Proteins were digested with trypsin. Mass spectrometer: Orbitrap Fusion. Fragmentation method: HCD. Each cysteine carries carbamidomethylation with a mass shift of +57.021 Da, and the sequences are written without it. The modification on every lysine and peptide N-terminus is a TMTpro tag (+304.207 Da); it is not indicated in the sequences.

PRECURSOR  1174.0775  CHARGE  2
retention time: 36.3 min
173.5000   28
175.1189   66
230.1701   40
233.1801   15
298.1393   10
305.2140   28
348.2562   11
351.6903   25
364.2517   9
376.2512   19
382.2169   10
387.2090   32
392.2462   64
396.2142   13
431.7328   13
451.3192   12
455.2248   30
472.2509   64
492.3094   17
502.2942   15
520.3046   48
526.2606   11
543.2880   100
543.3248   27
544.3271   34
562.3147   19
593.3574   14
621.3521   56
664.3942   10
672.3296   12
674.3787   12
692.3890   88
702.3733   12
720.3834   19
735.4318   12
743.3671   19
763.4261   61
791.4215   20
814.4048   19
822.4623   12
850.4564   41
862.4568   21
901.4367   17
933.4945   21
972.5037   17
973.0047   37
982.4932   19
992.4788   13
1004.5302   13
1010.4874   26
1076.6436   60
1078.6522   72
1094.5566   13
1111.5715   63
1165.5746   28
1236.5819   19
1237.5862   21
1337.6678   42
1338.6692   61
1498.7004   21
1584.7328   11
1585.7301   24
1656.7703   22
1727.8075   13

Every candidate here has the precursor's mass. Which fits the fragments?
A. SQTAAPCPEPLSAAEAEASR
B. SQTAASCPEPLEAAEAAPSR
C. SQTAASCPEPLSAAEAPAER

C; SQTAASCPEPLSAAEAPAER. The b and y ions that match come to 7 for A, 13 for B and 18 for C.

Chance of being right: 0.99
Peak identities:
  175.1189 y1
  472.2509 y4
  543.2880 y5
  672.3296 y6
  743.3671 y7
  814.4048 y8
  901.4367 y9
  1111.5715 y11
  1337.6678 y13
  1584.7328 y15
  392.2462 b1
  520.3046 b2
  621.3521 b3
  692.3890 b4
  763.4261 b5
  850.4564 b6
  1010.4874 b7
  1236.5819 b9
  455.2248 y4-17
  526.2606 y5-17
  1094.5566 y11-17
  502.2942 b2-18
  674.3787 b4-18
  992.4788 b7-18
  364.2517 a1
  492.3094 a2
  593.3574 a3
  664.3942 a4
  735.4318 a5
  822.4623 a6
  982.4932 a7
  1165.5746 p-17^2+
  298.1393 internal-EAP
  305.2140 cleaved tag
  1237.5862 b9 isotope
  1338.6692 y13 isotope